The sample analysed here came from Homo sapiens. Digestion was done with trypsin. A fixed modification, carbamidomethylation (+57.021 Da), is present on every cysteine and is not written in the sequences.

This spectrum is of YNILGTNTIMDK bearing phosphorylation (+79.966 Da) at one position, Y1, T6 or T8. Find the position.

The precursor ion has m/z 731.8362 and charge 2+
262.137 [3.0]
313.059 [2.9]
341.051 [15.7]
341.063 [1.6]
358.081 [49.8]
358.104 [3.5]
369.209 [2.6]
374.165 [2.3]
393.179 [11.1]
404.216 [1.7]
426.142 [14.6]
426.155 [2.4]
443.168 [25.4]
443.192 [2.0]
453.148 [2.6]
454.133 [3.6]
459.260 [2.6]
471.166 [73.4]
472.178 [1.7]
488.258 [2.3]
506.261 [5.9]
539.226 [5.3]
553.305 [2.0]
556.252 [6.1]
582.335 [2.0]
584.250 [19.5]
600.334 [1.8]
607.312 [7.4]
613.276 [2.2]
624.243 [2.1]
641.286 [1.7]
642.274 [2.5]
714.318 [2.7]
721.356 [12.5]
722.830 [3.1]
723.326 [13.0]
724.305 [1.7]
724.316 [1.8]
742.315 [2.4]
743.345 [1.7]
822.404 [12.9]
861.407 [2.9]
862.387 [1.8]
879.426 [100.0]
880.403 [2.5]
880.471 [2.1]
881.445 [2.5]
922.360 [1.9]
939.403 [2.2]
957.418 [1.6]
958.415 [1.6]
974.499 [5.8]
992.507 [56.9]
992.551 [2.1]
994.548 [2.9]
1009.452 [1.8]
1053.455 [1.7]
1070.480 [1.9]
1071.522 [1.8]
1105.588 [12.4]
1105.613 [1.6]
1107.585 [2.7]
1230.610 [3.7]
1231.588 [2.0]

The fragment evidence, b3 at 471.166, y8 at 879.426 and y9 at 992.507, agrees with Y1 but not with T6. The ions b3 at 471.166, y8 at 879.426 and y9 at 992.507 fit Y1 and not T8. The modified site is Y1, giving Y(+79.97)NILGTNTIMDK.

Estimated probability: 99%
Fragment matches: 262.137 [y2]; 341.051 [b2-NH3]; 358.081 [b2]; 374.165 [int GTNT]; 393.179 [y3]; 443.168 [a3]; 453.148 [b3-H2O]; 454.133 [b3-NH3]; 471.166 [b3]; 488.258 [y4-H2O]; 506.261 [y4]; 553.305 [y10(2+)]; 556.252 [a4]; 584.250 [b4]; 607.312 [y5]; 624.243 [b5-NH3]; 721.356 [y6]; 722.830 [parent-H2O(2+)]; 723.326 [parent-NH3(2+)]; 724.305 [b6-H2O]; 742.315 [b6]; 822.404 [y7]; 861.407 [y8-H2O]; 862.387 [y8-NH3]; 879.426 [y8]; 939.403 [b8-H2O]; 957.418 [b8]; 958.415 [b8 iso1]; 974.499 [y9-H2O]; 992.507 [y9]; 1053.455 [b9-NH3]; 1070.480 [b9]; 1105.588 [y10]